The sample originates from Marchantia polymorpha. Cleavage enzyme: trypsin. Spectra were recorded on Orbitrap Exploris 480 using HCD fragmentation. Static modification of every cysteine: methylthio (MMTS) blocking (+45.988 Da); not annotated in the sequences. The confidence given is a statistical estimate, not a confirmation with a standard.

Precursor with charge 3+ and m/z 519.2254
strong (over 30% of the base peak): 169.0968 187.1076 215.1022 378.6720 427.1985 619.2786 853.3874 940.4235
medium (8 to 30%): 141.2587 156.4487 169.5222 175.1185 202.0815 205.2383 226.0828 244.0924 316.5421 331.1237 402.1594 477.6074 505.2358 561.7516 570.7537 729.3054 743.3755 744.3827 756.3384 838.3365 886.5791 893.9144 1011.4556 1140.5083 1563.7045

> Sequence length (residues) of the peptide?
Length: 14 residues.

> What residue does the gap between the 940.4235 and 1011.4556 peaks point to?
The observed gap, 71.0321, agrees with the residue mass of alanine (A), 71.0371.

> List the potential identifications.
VDSNEASPHNSNER (prob. 90%)

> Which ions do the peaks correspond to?
y1 at 175.1185; y4 at 505.2358; y5 at 619.2786; y6 at 756.3384; y6(2+) at 378.6720; y7 at 853.3874; y7(2+) at 427.1985; y8 at 940.4235; y9 at 1011.4556; y10 at 1140.5083; y10(2+) at 570.7537; b2 at 215.1022; y10-H2O(2+) at 561.7516; a2 at 187.1076; int(SN) at 202.0815; int(NE-H2O) at 226.0828; int(NE) at 244.0924; int(SNE) at 331.1237; int(SNEA) at 402.1594